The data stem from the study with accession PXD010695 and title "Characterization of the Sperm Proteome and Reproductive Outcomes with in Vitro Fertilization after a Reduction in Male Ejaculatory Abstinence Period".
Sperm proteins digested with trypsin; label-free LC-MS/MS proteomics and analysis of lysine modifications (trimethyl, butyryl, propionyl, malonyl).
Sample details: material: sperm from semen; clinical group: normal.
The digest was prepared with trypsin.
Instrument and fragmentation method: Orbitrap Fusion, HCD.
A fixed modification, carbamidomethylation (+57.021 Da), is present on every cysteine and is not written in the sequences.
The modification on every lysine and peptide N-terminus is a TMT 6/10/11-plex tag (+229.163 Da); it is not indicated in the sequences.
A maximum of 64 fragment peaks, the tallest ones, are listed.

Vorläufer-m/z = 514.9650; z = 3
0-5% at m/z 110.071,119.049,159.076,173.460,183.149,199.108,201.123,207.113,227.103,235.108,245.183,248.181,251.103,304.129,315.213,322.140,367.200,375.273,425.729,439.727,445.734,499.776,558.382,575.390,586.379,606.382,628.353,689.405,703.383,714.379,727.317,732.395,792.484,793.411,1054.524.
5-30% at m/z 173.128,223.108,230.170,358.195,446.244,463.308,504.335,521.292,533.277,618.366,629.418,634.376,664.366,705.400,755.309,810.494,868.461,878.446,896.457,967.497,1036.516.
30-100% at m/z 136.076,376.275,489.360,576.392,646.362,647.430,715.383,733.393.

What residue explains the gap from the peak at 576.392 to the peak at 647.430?
The residue matching the gap of 71.038 is alanine (A), residue mass 71.037.

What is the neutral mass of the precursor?
Evaluating 3 × (m/z − 1.00728) gives 1541.873 Da.

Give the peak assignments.
136.076	imm(Y)
159.076	AS internal
173.128	SL-CO internal
201.123	SL internal
207.113	YA-CO internal
223.108	SY-CO internal
230.170	whole tag
235.108	YA internal
245.183	y2++
251.103	SY internal
304.129	SYA-H2O internal
315.213	y4-H2O++
322.140	SYA internal
376.275	y1
446.244	b2
489.360	y2
533.277	b3
558.382	y3-H2O
576.392	y3
618.366	a4
628.353	b4-H2O
629.418	y4-H2O
646.362	b4
647.430	y4
705.400	a5
715.383	b5-H2O
733.393	b5
792.484	y5-H2O
810.494	y5
868.461	a6
878.446	b6-H2O
896.457	b6
967.497	b7
1036.516	b8-H2O
1054.524	b8

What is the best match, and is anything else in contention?
#1 SQ[Deamidated]SLSYASLK	0.98

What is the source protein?
A-kinase anchor protein 4 (AKAP4, Q5JQC9), residues 443 to 452.

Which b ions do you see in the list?
b2, b3, b4, b5, b6, b7 and b8.